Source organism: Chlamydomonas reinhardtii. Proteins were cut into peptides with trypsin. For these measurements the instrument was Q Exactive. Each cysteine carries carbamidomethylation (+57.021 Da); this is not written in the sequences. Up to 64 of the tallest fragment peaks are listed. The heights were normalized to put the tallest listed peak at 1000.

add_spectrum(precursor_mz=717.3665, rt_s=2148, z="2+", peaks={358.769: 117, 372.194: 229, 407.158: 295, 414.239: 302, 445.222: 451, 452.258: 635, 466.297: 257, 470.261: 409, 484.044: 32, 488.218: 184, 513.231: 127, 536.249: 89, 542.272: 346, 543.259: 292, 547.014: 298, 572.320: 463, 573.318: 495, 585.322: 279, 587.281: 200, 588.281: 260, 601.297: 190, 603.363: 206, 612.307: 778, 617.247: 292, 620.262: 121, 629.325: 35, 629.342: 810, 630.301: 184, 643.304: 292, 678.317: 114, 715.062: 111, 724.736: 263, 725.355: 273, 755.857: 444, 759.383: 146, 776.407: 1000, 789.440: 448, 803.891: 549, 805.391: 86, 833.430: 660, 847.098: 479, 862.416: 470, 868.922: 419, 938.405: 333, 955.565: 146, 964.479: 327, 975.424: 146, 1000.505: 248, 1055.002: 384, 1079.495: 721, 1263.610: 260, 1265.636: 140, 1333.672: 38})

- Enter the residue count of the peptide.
  15 residues.

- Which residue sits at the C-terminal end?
  It is arginine (R).

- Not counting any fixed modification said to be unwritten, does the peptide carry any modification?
  No, none.

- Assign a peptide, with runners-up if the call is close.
  VAALDMGFGPSAAAR
Confidence: almost certain

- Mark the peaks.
  452.258,b5-H2O
470.261,b5
572.320,y6
588.281,y12-NH3++
601.297,b6
612.307,y7-NH3
629.342,y7
759.383,y8-NH3
776.407,y8
805.391,b8
833.430,y9
862.416,b9
964.479,y10
1079.495,y11
1263.610,y13

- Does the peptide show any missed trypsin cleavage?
  There are none.

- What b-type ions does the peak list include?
  b5, b6, b8 and b9.